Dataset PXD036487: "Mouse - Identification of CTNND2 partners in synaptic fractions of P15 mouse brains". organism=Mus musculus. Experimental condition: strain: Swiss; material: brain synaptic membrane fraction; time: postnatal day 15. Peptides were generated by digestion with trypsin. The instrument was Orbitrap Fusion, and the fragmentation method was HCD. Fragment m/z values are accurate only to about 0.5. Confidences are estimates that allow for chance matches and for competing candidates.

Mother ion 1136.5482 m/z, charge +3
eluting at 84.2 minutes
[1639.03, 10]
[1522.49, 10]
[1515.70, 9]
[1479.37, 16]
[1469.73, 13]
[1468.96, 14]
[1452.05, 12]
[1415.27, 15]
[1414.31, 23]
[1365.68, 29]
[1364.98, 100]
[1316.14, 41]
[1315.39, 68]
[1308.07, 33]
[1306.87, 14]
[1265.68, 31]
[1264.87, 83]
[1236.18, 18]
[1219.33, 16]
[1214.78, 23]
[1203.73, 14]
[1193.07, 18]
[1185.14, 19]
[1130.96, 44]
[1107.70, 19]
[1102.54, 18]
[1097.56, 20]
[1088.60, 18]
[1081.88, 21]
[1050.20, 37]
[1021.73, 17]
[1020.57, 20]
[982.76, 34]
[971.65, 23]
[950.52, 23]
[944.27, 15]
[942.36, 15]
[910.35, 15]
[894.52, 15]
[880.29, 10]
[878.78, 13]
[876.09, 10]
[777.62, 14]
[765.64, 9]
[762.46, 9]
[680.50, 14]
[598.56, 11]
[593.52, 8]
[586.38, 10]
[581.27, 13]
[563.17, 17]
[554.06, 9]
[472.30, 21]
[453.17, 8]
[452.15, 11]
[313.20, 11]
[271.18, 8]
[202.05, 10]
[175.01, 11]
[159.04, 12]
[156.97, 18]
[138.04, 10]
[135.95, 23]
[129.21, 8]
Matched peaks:
175.01 y1+
472.30 y4+
777.62 y12++
878.78 y14++
942.36 y15++
1050.20 y17++
1107.70 y18++
1193.07 y20++
1236.18 y21++
1264.87 y22++
1315.39 y23++
1364.98 y24++
910.35 y24+++
1414.31 y25++
1522.49 y27++
452.15 b4+
581.27 b5+
880.29 b8+
1468.96 b26++
271.18 y2-NH3+
563.17 b5-H2O+
1130.96 parent-H2O+++
Call: YSNSEVVTGSGLDSQKSDEEYRELFDLALR
Confidence in the match: secure
PTMs: none
Theoretical neutral mass: 3406.6165 Da
Protein match: Cytoplasmic FMR1-interacting protein 2 (Cyfip2, Q5SQX6)
Protein positions: 366-395
Organism: Mus musculus
Neutral mass: 3406.623 Da